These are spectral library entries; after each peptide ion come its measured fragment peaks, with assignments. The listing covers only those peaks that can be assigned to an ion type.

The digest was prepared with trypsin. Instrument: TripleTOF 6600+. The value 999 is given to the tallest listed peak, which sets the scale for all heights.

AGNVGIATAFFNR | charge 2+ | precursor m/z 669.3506
{382.172, 200} (b5-NH3); {436.224, 251} (y3); {495.256, 200} (b6-NH3)
{565.299, 200} (b7-H2O); {654.340, 300} (y5); {660.843, 300} (precursor-NH3++)
{755.385, 399} (y6); {826.422, 999} (y7); {939.519, 300} (y8)
{996.518, 899} (y9)
Assignment confidence: 99%

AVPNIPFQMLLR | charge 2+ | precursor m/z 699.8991
{143.115, 42} (a2); {212.104, 236} (internal PN); {325.188, 392} (internal PNI)
{373.184, 25} (internal PFQ); {401.287, 17} (y3); {452.756, 17} (y7++)
{478.266, 17} (b5-NH3); {495.291, 59} (b5); {509.296, 25} (y8++)
{606.333, 51} (y10-NH3++); {690.896, 17} (precursor-H2O++); {807.444, 34} (y6)
{904.507, 999} (y7); {1017.595, 68} (y8); {1131.628, 101} (y9)
{1228.688, 504} (y10)
Assignment confidence: 99%

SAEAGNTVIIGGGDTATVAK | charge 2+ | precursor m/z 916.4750
{159.076, 65} (b2); {218.149, 38} (y2); {288.124, 83} (b3)
{344.155, 43} (internal AGNT); {359.158, 65} (b4); {416.179, 38} (b5)
{418.267, 60} (y4); {489.306, 38} (y5); {530.221, 44} (b6)
{590.352, 87} (y6); {613.256, 87} (b7-H2O); {614.241, 98} (b7-NH3)
{631.267, 135} (b7); {712.327, 189} (b8-H2O); {713.312, 221} (b8-NH3)
{730.336, 136} (b8); {762.411, 65} (y8); {819.422, 250} (y9)
{825.409, 125} (b9-H2O); {826.394, 141} (b9-NH3); {843.415, 123} (b9)
{876.444, 999} (y10); {938.496, 106} (b10-H2O); {956.503, 96} (b10)
{989.533, 668} (y11); {1084.612, 43} (y12-H2O); {1102.616, 967} (y12)
{1201.679, 283} (y13); {1302.734, 146} (y14); {1416.788, 60} (y15)
{1473.796, 113} (y16)
Assignment confidence: 99%